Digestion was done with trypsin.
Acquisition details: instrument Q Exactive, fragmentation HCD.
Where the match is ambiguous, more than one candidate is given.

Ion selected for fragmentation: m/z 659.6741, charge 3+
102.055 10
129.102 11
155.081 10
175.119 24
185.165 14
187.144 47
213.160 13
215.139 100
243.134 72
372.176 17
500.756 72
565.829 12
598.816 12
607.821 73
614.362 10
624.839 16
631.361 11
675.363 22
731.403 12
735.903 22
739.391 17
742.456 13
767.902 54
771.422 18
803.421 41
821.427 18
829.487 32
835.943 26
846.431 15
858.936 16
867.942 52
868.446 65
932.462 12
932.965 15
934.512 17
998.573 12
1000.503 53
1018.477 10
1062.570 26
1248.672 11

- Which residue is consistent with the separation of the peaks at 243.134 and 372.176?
  Spacing 129.042 -> glutamate (E), residue mass 129.043.

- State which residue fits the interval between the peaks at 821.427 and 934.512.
  Measured gap 113.085 versus residue mass 113.084: a match to leucine or isoleucine (L/I).

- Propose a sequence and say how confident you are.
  {"LEEAGGATSVQIEM[Oxidation]NKKR": "secure"}

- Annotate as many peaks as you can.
  102.06 Imm-E; 175.12 y(1); 215.14 a(2); 243.13 b(2); 372.18 b(3); 624.84 y(10)(2+); 675.36 y(11)(2+); 735.90 y(14)-64(2+); 739.39 y(13)(2+); 767.90 y(14)(2+); 771.42 y(15)-64(2+); 803.42 y(15)(2+); 821.43 y(6); 835.94 y(16)-64(2+); 858.94 y(16)-18(2+); 867.94 y(16)(2+); 868.45 y(16)(2+) M+1; 932.46 y(17)(2+); 932.97 y(17)(2+) M+1; 934.51 y(7); 998.57 y(8)-64; 1062.57 y(8); 1248.67 y(10)

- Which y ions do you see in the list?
  y1, y6, y7, y8, y10, y11, y13, y14, y15, y16 and y17.